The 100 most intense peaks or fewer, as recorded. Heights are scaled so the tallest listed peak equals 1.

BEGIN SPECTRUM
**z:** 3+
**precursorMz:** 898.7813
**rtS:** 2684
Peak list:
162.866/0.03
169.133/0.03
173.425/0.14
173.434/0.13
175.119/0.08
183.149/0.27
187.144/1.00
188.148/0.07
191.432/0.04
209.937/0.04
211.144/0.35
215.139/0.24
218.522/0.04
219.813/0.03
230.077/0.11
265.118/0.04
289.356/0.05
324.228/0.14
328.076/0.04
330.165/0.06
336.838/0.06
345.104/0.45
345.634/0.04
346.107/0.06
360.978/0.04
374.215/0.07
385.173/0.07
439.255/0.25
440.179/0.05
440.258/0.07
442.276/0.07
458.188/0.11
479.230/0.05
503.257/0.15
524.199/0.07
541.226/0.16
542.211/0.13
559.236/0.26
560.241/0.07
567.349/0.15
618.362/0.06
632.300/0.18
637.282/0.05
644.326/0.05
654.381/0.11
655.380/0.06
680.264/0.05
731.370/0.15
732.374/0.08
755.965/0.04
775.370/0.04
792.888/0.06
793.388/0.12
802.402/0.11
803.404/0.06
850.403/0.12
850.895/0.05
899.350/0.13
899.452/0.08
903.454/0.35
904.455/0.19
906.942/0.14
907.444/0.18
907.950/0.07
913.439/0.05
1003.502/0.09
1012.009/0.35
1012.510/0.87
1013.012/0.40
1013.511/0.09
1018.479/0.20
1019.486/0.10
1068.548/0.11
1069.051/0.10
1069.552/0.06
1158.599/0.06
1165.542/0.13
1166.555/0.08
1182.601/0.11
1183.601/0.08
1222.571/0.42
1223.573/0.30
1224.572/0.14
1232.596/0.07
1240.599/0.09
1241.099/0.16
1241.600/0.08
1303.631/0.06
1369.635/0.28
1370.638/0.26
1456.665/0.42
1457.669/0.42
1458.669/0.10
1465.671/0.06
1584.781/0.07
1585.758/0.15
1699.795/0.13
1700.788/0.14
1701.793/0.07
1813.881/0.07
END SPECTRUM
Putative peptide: TIDNDIPIIDKSFGFDTAVEEAQR (prob. 0.99)
Error: +1.3 ppm
Share of listed intensity explained: 74%
Backbone bonds with an ion: 19 of 23
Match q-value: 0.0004
Peaks accounted for: 187.144 = a2; 345.104 = int(DND); 1456.665 = y13; 1222.571 = y11; 1457.669 = y13 isotope; 211.144 = int(IP); 903.454 = y8; 1012.009 = y18++; 1223.573 = y11 isotope; 1369.635 = y12; 183.149 = int(IP-CO); 559.236 = b5; 1370.638 = y12 isotope; 439.255 = int(DIPI); 215.139 = b2; 1018.479 = y9; 904.455 = y8 isotope; 907.444 = y16++ isotope; 632.300 = y5; 541.226 = b5-H2O; 1241.099 = y22++ isotope; 731.370 = y6; 503.257 = y4; 567.349 = int(PIIDK); 1700.788 = y15 isotope; 324.228 = int(IPI); 906.942 = y16++; 1224.572 = y11 2nd isotope; 1699.795 = y15; 1165.542 = y10; 542.211 = b5-NH3; 850.403 = y15++; 793.388 = y14++ isotope; 230.077 = int(DN); 458.188 = int(IDND); 654.381 = int(PIIDKS); 802.402 = y7; 1068.548 = y19++; 1458.669 = y13 2nd isotope; 1069.051 = y19++ isotope; 1019.486 = y9 isotope; 1003.502 = y18-NH3++; 1240.599 = y22++; 175.119 = y1; 732.374 = y6 isotope; 1166.555 = y10 isotope; 1241.600 = y22++ 2nd isotope; 1584.781 = y14; 188.148 = a2 isotope; 1701.793 = y15 2nd isotope; 440.258 = int(DIPI) isotope; 907.950 = y16++ 2nd isotope; 560.241 = b5 isotope; 374.215 = y3; 792.888 = y14++; 803.404 = y7 isotope; 655.380 = int(PIIDKS) isotope; 346.107 = int(DND) isotope; 1069.552 = y19++ 2nd isotope; 330.165 = b3

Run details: For digestion, trypsin was used. Instrument and fragmentation method: Orbitrap Fusion, HCD.